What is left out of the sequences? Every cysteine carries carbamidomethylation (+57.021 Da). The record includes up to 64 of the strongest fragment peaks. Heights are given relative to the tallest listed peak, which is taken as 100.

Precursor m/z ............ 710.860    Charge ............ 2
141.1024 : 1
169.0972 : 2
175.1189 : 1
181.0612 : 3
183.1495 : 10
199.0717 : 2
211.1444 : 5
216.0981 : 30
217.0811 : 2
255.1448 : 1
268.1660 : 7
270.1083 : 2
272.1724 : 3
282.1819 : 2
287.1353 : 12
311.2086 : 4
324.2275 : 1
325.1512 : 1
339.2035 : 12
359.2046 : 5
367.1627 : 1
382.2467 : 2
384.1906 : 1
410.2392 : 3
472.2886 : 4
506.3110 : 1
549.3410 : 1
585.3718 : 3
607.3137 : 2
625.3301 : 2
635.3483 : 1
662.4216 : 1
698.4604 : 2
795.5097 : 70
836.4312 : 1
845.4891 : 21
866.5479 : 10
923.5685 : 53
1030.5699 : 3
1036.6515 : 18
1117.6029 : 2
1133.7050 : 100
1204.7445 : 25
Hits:
* TDSSGQPIEALFR (90%)
Calculated mass: 1419.6994 Da; Matched intensity: 8%; Species: Trichoplusia ni; Neutral mass: 1419.705 Da; Order taken from the database: T1-D2, G5-Q6, P7-I8, A10-F12
Labelled peaks: y1 = 175.1189, b2-H2O = 199.0717, b2 = 217.0811, y4 = 506.3110, y5 = 635.3483, y7 = 845.4891, y9 = 1030.5699, y10 = 1117.6029

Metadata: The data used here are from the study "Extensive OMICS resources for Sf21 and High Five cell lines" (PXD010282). Species listed for the study: Spodoptera frugiperda and Trichoplusia ni. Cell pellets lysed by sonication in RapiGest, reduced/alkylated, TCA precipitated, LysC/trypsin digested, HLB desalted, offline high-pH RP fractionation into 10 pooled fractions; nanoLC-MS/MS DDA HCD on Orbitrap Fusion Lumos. Experimental condition: strain: High Five; material: cells; extract: tryptic peptides, high pH reversed-phase prefractionated; method: MaxQuant Andromeda peak list, HCD FTMS. The digesting enzyme was trypsin. Peaks come from MaxQuant's processed lists, in which most multiply charged fragments are given as 1+.